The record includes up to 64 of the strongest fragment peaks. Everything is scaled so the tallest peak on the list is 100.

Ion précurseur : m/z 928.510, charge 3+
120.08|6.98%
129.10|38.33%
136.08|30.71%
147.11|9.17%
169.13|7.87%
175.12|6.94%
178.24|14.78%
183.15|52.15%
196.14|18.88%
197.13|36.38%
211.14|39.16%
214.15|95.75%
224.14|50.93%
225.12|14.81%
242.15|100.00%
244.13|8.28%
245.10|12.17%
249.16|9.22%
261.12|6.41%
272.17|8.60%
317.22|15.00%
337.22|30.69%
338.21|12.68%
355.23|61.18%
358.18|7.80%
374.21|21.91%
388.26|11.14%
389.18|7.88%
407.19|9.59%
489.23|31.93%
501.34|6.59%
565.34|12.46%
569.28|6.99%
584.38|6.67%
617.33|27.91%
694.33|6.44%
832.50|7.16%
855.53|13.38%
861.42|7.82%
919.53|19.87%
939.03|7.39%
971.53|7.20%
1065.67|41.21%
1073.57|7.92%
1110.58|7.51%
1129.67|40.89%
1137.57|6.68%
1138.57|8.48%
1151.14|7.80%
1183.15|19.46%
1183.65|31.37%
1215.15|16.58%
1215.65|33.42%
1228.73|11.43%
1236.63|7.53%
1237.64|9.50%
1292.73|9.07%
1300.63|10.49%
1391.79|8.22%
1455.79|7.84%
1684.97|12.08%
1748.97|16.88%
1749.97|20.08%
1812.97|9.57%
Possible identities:
1) QLIPIYDKPM(ox)IYYPISALM(ox)LAGIK - 0.50
2) QLIPIYDKPM(ox)IYYPISALM(ox)IAGIK - 0.50
Explained peaks (first sequence): y1-H2O 129.10; immonium Y 136.08; y1 147.11; internal IP-CO 183.15; internal IP 211.14; a2 214.15; b2-H2O 224.14; b2-NH3 225.12; b2 242.15; internal DK 244.13; internal PM(ox) 245.10; internal YP 261.12; y3 317.22; b3-H2O 337.22; b3-NH3 338.21; b3 355.23; internal PM(ox)I 358.18; internal PIY 374.21; y4 388.26; internal M(ox)LAG 389.18; internal YDK 407.19; internal PIYD 489.23; y5 501.34; y11²⁺ 565.34; y6-CH4SO 584.38; internal PIYDK 617.33; y8 832.50; y9-CH4SO 855.53; y9 919.53; y11-CH4SO 1065.67; y11 1129.67; y21-CH4SO²⁺ 1183.15; y21-CH4SO²⁺ iso1 1183.65; y21²⁺ 1215.15; b10 1215.65; y12-CH4SO 1228.73; y12 1292.73; y13-CH4SO 1391.79; y13 1455.79; y16-CH4SO 1748.97; y16-CH4SO iso1 1749.97; y16 1812.97

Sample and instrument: Taxon: Prevotella intermedia ATCC 25611 = DSM 20706. Conditions of this sample: strain: ATCC 25611; medium: brain-heart infusion and tryptic soy broth with hemin, vitamin K and cysteine; time: 24 h growth. Proteins were proteolysed with trypsin. Note that the instrument was Orbitrap Fusion Lumos.